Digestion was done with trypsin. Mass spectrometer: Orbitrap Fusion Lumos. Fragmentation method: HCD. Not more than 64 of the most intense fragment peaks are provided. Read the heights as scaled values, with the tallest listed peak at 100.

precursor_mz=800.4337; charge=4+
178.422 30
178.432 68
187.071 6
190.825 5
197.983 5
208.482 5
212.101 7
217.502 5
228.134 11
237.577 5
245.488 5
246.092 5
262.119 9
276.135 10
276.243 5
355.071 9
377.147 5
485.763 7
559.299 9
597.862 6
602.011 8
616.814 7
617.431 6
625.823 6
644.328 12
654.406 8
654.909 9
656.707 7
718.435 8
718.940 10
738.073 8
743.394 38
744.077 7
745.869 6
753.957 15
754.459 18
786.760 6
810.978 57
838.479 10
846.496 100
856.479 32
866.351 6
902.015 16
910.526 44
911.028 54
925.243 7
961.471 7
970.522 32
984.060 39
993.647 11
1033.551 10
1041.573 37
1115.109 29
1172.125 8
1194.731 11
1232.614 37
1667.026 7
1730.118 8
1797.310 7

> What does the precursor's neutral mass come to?
3197.706 Da [(m/z − 1.00728) × 4].

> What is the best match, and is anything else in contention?
GESKLEVLNFDFQANAQLSNPKINPLALK [confident, 99%]

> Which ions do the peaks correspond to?
993.647 (y9), 1194.731 (y11), 597.862 (y11++), 654.406 (y12++), 718.435 (y13++), 753.957 (y14++), 810.978 (y15++), 846.496 (y16++), 910.526 (y17++), 984.060 (y18++), 1041.573 (y19++), 1115.109 (y20++), 1172.125 (y21++), 187.071 (b2), 644.328 (b6), 743.394 (b7), 856.479 (b8), 970.522 (b9), 485.763 (b9++), 559.299 (b10++), 1232.614 (b11), 616.814 (b11++), 902.015 (y17-NH3++), 745.869 (b13-NH3++), 212.101 (int. NP), 228.134 (int. LN), 262.119 (int. NF), 276.135 (int. FQ), 377.147 (int. NFD), 654.909 (y12++ 13C), 718.940 (y13++ 13C), 754.459 (y14++ 13C), 911.028 (y17++ 13C)

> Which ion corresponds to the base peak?
The signal at m/z 846.496 corresponds to y16++, namely the last 16 residues (ANAQLSNPKINPLALK), charge 2+.

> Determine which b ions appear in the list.
b2, b6, b7, b8, b9, b10 and b11.

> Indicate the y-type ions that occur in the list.
y9, y11, y12, y13, y14, y15, y16, y17, y18, y19, y20 and y21.

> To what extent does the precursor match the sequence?
Calc. m/z 800.4344, error -0.9 ppm.